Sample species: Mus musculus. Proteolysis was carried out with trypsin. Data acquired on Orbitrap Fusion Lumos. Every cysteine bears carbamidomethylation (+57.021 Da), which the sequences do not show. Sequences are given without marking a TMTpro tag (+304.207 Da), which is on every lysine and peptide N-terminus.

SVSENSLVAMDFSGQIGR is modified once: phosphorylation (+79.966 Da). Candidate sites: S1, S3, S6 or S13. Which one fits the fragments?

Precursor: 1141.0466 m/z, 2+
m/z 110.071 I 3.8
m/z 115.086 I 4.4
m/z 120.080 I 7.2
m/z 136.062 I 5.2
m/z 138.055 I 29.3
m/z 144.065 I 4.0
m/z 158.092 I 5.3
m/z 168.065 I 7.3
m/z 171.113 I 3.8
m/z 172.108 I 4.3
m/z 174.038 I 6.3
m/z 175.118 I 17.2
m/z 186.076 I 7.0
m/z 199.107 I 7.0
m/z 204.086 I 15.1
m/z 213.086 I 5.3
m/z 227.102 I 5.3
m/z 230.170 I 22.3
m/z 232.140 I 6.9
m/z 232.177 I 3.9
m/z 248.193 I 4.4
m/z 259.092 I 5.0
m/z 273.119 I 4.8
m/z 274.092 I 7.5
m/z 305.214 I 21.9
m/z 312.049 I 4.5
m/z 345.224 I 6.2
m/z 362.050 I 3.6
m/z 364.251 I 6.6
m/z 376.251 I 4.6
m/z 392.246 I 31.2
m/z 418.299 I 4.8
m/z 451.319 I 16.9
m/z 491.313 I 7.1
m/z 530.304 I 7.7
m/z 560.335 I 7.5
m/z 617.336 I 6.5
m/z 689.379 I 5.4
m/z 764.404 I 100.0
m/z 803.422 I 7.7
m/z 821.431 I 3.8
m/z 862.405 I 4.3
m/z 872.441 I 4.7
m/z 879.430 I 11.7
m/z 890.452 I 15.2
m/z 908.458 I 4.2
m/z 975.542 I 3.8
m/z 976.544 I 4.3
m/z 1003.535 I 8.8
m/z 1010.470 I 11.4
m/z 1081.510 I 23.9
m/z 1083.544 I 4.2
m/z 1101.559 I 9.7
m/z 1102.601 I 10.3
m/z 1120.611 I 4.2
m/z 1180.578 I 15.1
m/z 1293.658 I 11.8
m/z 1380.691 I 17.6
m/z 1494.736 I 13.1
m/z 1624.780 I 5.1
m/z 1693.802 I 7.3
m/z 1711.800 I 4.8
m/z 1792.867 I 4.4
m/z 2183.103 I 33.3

The modification is on S3: SVS(ph)ENSLVAMDFSGQIGR. The fragment evidence, b1 at 392.246 and b2 at 491.313, agrees with S3 but not with S1. A fit to y13 at 1380.691 and y14 at 1494.736 is obtained with S3 and not with S6. With the modification on S3 there is a fit to y7 at 764.404, y10 at 1081.510 and y13 at 1380.691; with it on S13 there is not.

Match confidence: confident
Ion assignments: 120.080: Imm-F; 158.092: y1-NH3; 171.113: VA internal; 175.118: y1; 232.140: y2; 273.119: SGQ internal; 305.214: cleaved tag; 345.224: y3; 364.251: a1; 392.246: b1; 491.313: b2; 530.304: y5; 560.335: b3-H3PO4; 617.336: y6; 689.379: b4-H3PO4; 764.404: y7; 803.422: b5-H3PO4; 862.405: y8-NH3; 879.430: y8; 890.452: b6-H3PO4; 1003.535: b7-H3PO4; 1010.470: y9; 1081.510: y10; 1102.601: b8-H3PO4; 1180.578: y11; 1293.658: y12; 1380.691: y13; 1494.736: y14